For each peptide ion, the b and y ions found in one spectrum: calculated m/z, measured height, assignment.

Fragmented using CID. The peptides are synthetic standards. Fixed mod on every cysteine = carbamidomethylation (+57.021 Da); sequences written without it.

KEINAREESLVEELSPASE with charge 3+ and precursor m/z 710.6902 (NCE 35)
```
235.092;30 "y2",
243.140;3 "b4^2",
258.145;5 "b2",
306.130;4 "y3",
371.229;7 "b3",
403.182;184 "y4",
421.230;4 "b7^2",
485.272;10 "b4",
485.751;10 "b8^2",
490.214;112 "y5",
529.267;14 "b9^2",
556.309;6 "b5",
585.809;22 "b10^2",
603.298;39 "y6",
635.344;100 "b11^2",
699.865;60 "b12^2",
712.410;1 "b6",
732.341;21 "y7",
764.386;62 "b13^2",
787.881;60 "y14^2",
820.928;363 "b14^2",
823.399;15 "y15^2",
841.453;10 "b7",
861.384;27 "y8",
864.444;1000 "b15^2",
880.421;7 "y16^2",
912.971;57 "b16^2",
936.963;17 "y17^2",
948.489;357 "b17^2",
960.452;13 "y9",
970.495;6 "b8",
992.005;238 "b18^2",
1001.484;51 "y18^2",
1057.527;3 "b9",
1073.536;3 "y10",
1160.568;16 "y11",
1170.611;3 "b10",
1269.680;1 "b11",
1289.611;1 "y12",
1418.653;1 "y13",
1527.765;1 "b13",
1574.754;1 "y14",
1640.849;1 "b14"
```

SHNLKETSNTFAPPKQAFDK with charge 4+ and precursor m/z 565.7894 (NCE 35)
```
170.074;2 "b3^2",
194.112;4 "b5^3",
205.108;15 "y3^2",
225.098;494 "b2",
237.126;6 "b6^3",
246.138;8 "y6^3",
262.140;76 "y2",
278.489;17 "y7^3",
290.664;18 "b5^2",
299.819;16 "b8^3",
334.519;24 "y9^3",
339.141;160 "b3",
355.185;143 "b6^2",
371.516;36 "b10^3",
383.541;41 "y10^3",
405.709;113 "b7^2",
409.208;96 "y3",
417.224;123 "y11^3",
417.229;123 "y7^2",
420.539;32 "b11^3",
444.218;81 "b12^3",
449.225;103 "b8^2",
452.225;299 "b4",
455.238;28 "y12^3",
465.756;1000 "y8^2",
476.569;31 "b13^3",
480.245;209 "y4",
484.249;203 "y13^3",
501.274;260 "y9^2",
506.246;92 "b9^2",
508.920;56 "b14^3",
517.932;128 "y14^3",
551.618;56 "b15^3",
560.946;2 "y15^3",
574.809;194 "y10^2",
580.320;103 "b5",
594.304;59 "b16^3",
603.644;269 "y16^3",
608.304;250 "y5",
617.983;58 "b17^3",
625.332;461 "y11^2",
630.304;280 "b11^2",
641.339;347 "y17^3",
665.823;612 "b12^2",
667.006;209 "b18^3",
679.353;737 "y18^3",
682.354;485 "y12^2",
705.348;174 "b19^3",
709.363;280 "b6",
714.349;67 "b13^2",
725.039;245 "y19^3",
725.870;616 "y13^2",
736.399;140 "y6",
762.876;47 "b14^2",
776.394;613 "y14^2",
810.410;56 "b7",
826.923;45 "b15^2",
833.452;418 "y7",
840.915;450 "y15^2",
890.952;18 "b16^2",
897.442;54 "b8",
904.963;136 "y16^2",
926.471;67 "b17^2",
930.504;468 "y8",
961.505;10 "y17^2",
1001.541;95 "y9",
1011.485;21 "b9",
1018.526;16 "y18^2",
1057.519;1 "b19^2",
1112.533;5 "b10",
1148.610;19 "y10",
1259.601;7 "b11",
1330.639;53 "b12",
1427.691;1 "b13"
```

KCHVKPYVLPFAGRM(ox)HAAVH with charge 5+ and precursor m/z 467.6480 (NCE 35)
```
142.735;1 "b3^3",
156.077;55 "y1",
178.764;2 "y5^3",
199.113;4 "y4^2",
218.457;3 "b5^3",
250.807;1 "b6^3",
255.145;15 "y2",
263.134;3 "b4^2",
267.643;1 "y5^2",
279.810;2 "y7^3",
289.133;11 "b2",
298.817;6 "y8^3",
305.162;1 "b7^3",
322.496;24 "y9^3",
326.182;32 "y3",
327.181;110 "b5^2",
338.185;19 "b8^3",
341.160;3 "y6^2",
375.879;86 "b9^3",
397.219;44 "y4",
403.870;1000 "y11^3",
408.230;58 "b10^3",
419.211;12 "y7^2",
426.192;27 "b3",
441.564;65 "y12^3",
447.722;171 "y8^2",
457.239;43 "b7^2",
457.253;43 "b11^3",
474.587;25 "y13^3",
483.240;219 "y9^2",
506.773;277 "b8^2",
525.260;113 "b4",
528.942;20 "y14^3",
534.278;3 "y5",
551.973;2 "b14^3",
556.775;271 "y10^2",
563.315;377 "b9^2",
603.991;21 "y16^3",
605.301;948 "y11^2",
611.842;65 "b10^2",
637.014;28 "y17^3",
646.671;29 "b16^3",
653.355;55 "b5",
661.843;34 "y12^2",
670.350;5 "b17^3",
681.314;3 "y6",
685.376;67 "b11^2",
711.377;47 "y13^2",
720.895;1 "b12^2",
749.405;3 "b13^2",
750.408;5 "b6",
792.909;11 "y14^2",
827.456;1 "b14^2",
837.415;6 "y7",
894.436;3 "y8",
913.471;1 "b7",
965.473;1 "y9",
1012.540;1 "b8",
1125.624;1 "b9"
```

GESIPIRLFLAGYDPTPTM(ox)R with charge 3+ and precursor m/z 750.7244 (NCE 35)
```
212.105;4 "y3^2",
260.631;30 "y4^2",
274.103;27 "b3",
311.155;40 "y5^2",
322.154;20 "y2",
359.681;349 "y6^2",
377.216;21 "b7^2",
387.187;54 "b4",
417.195;118 "y7^2",
423.202;32 "y3",
484.240;34 "b5",
498.726;95 "y8^2",
507.293;58 "b9^2",
520.255;412 "y4",
527.237;42 "y9^2",
562.756;235 "y10^2",
563.835;52 "b10^2",
597.324;28 "b6",
599.353;172 "b11^2",
619.298;162 "y11^2",
621.302;120 "y5",
692.832;177 "y12^2",
709.396;546 "b13^2",
718.355;1000 "y6",
753.425;9 "b7",
766.909;363 "b14^2",
815.435;77 "b15^2",
827.424;26 "y14^2",
833.382;419 "y7",
865.959;387 "b16^2",
866.509;387 "b8",
914.486;55 "b17^2",
932.493;697 "y16^2",
965.009;55 "b18^2",
996.445;159 "y8",
1013.578;136 "b9",
1032.551;144 "y18^2",
1038.527;96 "b19^2",
1053.467;392 "y9",
1124.504;100 "y10",
1126.662;151 "b10",
1197.699;134 "b11",
1237.588;48 "y11",
1254.720;67 "b12",
1417.784;52 "b13",
1532.811;107 "b14"
```

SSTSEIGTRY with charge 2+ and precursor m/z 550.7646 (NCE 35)
```
175.071;14 "b2",
182.081;344 "y1",
276.119;20 "b3",
305.171;4 "y5^2",
338.182;202 "y2",
363.151;24 "b4",
413.209;31 "y7^2",
439.230;221 "y3",
460.228;1000 "b9^2",
463.733;237 "y8^2",
492.194;196 "b5",
496.251;927 "y4",
507.249;83 "y9^2",
605.278;296 "b6",
609.336;610 "y5",
662.299;82 "b7",
738.378;190 "y6",
763.347;58 "b8",
825.410;142 "y7",
919.448;715 "b9",
926.458;70 "y8",
1013.490;1 "y9"
```

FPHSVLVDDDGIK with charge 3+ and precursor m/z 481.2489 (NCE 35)
```
147.113;16 "y1",
159.113;15 "y3^2",
191.597;2 "b3^2",
235.113;60 "b4^2",
245.128;9 "b2",
260.197;13 "y2",
274.140;5 "y5^2",
284.648;21 "b5^2",
317.218;70 "y3",
331.653;83 "y6^2",
341.190;196 "b6^2",
381.187;415 "y7^2",
382.187;48 "b3",
390.724;333 "b7^2",
432.245;60 "y4",
437.729;180 "y8^2",
448.237;128 "b8^2",
469.219;79 "b4",
487.264;8 "y9^2",
505.751;25 "b9^2",
547.272;146 "y5",
563.264;53 "b10^2",
568.288;132 "b5",
591.775;36 "b11^2",
647.836;51 "y12^2",
648.317;74 "b12^2",
662.299;1000 "y6",
681.372;354 "b6",
761.368;364 "y7",
780.440;58 "b7",
874.452;43 "y8",
895.467;3 "b8",
1182.543;3 "b11"
```

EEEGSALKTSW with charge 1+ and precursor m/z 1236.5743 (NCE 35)
```
388.135;35 "b3",
393.177;10 "y3",
445.157;18 "b4",
521.272;739 "y4",
532.189;52 "b5",
603.226;118 "b6",
634.356;421 "y5",
705.393;152 "y6",
716.310;483 "b7",
792.425;71 "y7",
844.405;156 "b8",
849.446;396 "y8",
945.452;1000 "b9",
978.489;493 "y9",
1032.484;839 "b10",
1107.532;175 "y10"
```

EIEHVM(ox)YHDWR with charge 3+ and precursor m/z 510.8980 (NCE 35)
```
175.119;10 "y1",
181.103;1 "y2^2",
238.616;1 "y3^2",
243.134;20 "b2",
255.121;2 "b4^2",
304.656;1 "b5^2",
307.146;79 "y4^2",
361.198;1000 "y2",
372.177;6 "b3",
378.173;3 "b6^2",
388.677;62 "y5^2",
462.195;151 "y6^2",
476.225;157 "y3",
509.235;1 "b4",
511.729;34 "y7^2",
528.234;25 "b8^2",
580.259;178 "y8^2",
585.748;180 "b9^2",
608.304;7 "b5",
613.284;78 "y4",
644.780;328 "y9^2",
678.788;29 "b10^2",
701.322;11 "y10^2",
755.339;5 "b6",
776.347;55 "y5",
918.403;3 "b7",
923.383;8 "y6",
1022.451;4 "y7"
```

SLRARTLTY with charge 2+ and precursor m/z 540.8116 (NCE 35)
```
182.081;338 "y1",
201.123;103 "b2",
283.129;251 "y2",
292.685;92 "b5^2",
327.184;19 "y5^2",
343.209;87 "b6^2",
357.224;152 "b3",
362.703;8 "y6^2",
396.213;22 "y3",
399.751;100 "b7^2",
428.262;261 "b4",
440.754;282 "y7^2",
450.275;1000 "b8^2",
497.261;49 "y4",
497.296;49 "y8^2",
584.363;19 "b5",
653.362;61 "y5",
685.410;6 "b6",
724.399;311 "y6",
798.494;17 "b7",
880.500;136 "y7",
899.542;571 "b8"
```

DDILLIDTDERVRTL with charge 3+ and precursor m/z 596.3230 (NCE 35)
```
195.129;2 "y3^2",
231.061;29 "b2",
233.150;9 "y2",
322.714;5 "y5^2",
344.145;173 "b3",
387.235;36 "y6^2",
389.251;9 "y3",
444.749;35 "y7^2",
457.229;152 "b4",
488.319;15 "y4",
495.272;115 "y8^2",
552.786;332 "y9^2",
570.313;214 "b5",
609.328;471 "y10^2",
644.420;8 "y5",
650.325;4 "b11^2",
665.870;509 "y11^2",
683.397;78 "b6",
699.859;7 "b12^2",
722.412;1000 "y12^2",
773.463;20 "y6",
777.910;17 "b13^2",
778.954;291 "y13^2",
798.424;19 "b7",
828.434;68 "b14^2",
836.467;11 "y14^2",
888.490;5 "y7",
899.472;7 "b8",
989.537;8 "y8",
1014.499;7 "b9",
1104.564;2 "y9",
1299.643;1 "b11"
```